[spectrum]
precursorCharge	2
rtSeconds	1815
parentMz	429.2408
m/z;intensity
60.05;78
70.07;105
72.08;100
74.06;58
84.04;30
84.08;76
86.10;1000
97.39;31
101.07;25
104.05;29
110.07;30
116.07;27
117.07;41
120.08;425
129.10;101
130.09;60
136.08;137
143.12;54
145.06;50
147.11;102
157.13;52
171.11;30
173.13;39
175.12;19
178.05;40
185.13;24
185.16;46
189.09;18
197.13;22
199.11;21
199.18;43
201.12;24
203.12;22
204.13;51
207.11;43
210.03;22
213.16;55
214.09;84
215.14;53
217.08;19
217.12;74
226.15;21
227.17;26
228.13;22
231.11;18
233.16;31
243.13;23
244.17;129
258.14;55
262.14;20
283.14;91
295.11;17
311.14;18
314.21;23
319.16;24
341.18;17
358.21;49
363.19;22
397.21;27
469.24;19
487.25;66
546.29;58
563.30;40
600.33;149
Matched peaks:
147.11: y1 +K
244.17: y2 +P
358.21: y3 +N
487.25: y4 +E
600.33: y5 +L
145.06: b2 +SG
258.14: b3 +I
129.10: y1-H2O
130.09: y1-NH3
226.15: y2-H2O
341.18: y3-NH3
469.24: y4-H2O
60.05: a1
117.07: a2
143.12: internal-GI-CO
171.11: internal-GI
199.18: internal-IL-CO
215.14: internal-LE-CO
227.17: internal-IL
243.13: internal-LE
70.07: immonium P
84.04: immonium E-H2O
84.08: immonium K-NH3
86.10: immonium L/I
Putative IDs:
* SGILENPK - 99%
Chemical formula: C37H64N10O13 | Calculated mass: 856.4654 Da | Error: +1.9 ppm | Backbone bonds with an ion: 6 of 7 | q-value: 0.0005 | Measured neutral mass: 856.467 Da

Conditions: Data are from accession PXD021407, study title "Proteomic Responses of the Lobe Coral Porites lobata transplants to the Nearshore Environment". This one is from Porites lobata. Sample conditions: material: coral fragment; extract: host S9 post-mitochondrial protein fraction, tryptic digest. Digestion: trypsin. Acquisition: HCD on Q Exactive.